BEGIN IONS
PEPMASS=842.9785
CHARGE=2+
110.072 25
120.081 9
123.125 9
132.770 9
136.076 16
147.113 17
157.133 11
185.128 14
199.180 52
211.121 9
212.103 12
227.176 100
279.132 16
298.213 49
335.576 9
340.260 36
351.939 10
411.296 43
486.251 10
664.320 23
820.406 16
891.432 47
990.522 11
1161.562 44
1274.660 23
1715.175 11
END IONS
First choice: ILLALGNVAGVSSVEDK
Certainty: firm, 99%
PTMs: none
Molecular formula: C74H129N19O25
Precursor error: +1.0 ppm
Intensity explained: 77%
Backbone bonds with an ion: 9 of 16
Measured neutral mass: 1683.942 Da
Order not fixed by the main ion series: G6-N7, G10-V11, S12-D16
Fragment assignments:
* 147.113 = y1
* 664.320 = y6
* 820.406 = y8
* 891.432 = y9
* 990.522 = y10
* 1161.562 = y12
* 1274.660 = y13
* 227.176 = b2
* 340.260 = b3
* 411.296 = b4
* 199.180 = a2
* 157.133 = internal-LA-CO
* 185.128 = internal-LA
* 298.213 = internal-LLA

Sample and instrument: Digestion enzyme: trypsin. Measured on Orbitrap Fusion. Charge deconvolution was applied to those fragments whose charge was readable.